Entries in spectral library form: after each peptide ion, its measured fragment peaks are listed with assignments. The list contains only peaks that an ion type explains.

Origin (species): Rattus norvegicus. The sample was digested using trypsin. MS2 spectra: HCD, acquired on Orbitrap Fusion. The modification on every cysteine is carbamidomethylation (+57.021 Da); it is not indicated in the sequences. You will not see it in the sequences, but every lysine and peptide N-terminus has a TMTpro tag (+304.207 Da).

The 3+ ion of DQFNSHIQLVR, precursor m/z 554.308
[120.08,81] immonium F
[158.09,14] y_1-17
[175.12,77] y_1
[197.10,13] SH-28 internal
[214.16,8] IQ-28 internal
[223.16,13] HI-28 internal
[225.10,19] SH internal
[242.15,24] IQ internal
[251.15,7] HI internal
[257.16,15] y_2-17
[262.12,6] FN internal
[274.19,18] y_2
[305.21,30] cleaved tag
[338.18,7] SHI internal
[355.23,12] IQL internal
[370.25,10] y_3-17
[383.24,21] y_6^2+
[387.27,25] y_3
[420.24,67] b_1
[497.32,12] y_4-18
[498.30,12] y_4-17
[508.25,7] b_6-18^2+
[515.33,90] y_4
[517.26,16] b_6^2+
[520.31,13] a_2
[548.30,92] b_2
[573.80,6] b_7^2+
[628.41,100] y_5
[637.83,9] b_8^2+
[667.37,14] a_3
[695.37,34] b_3
[765.47,35] y_6
[809.41,24] b_4
[852.51,33] y_7
[868.45,9] a_5
[878.43,15] b_5-18
[896.44,29] b_5
[949.52,6] y_8-17
[966.55,29] y_8
[1113.62,11] y_9
Estimated confidence: almost certain, 99%

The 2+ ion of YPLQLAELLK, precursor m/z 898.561
[136.08,11] immonium Y
[305.21,33] cleaved tag
[314.17,4] LAE internal
[339.20,21] PLQ internal
[440.28,44] a_1
[451.32,46] y_1
[452.29,7] PLQL internal
[468.28,100] b_1
[523.32,5] PLQLA internal
[564.40,21] y_2
[565.33,4] b_2
[650.42,4] a_3
[652.37,7] PLQLAE internal
[677.49,15] y_3
[678.41,12] b_3
[806.47,11] b_4
[806.53,8] y_4
[877.57,11] y_5
[919.56,4] b_5
[990.60,4] b_6
[990.65,6] y_6
[991.66,6] y_6 isotope
[1119.64,5] b_7
[1328.85,5] y_9
Estimated confidence: almost certain, 99%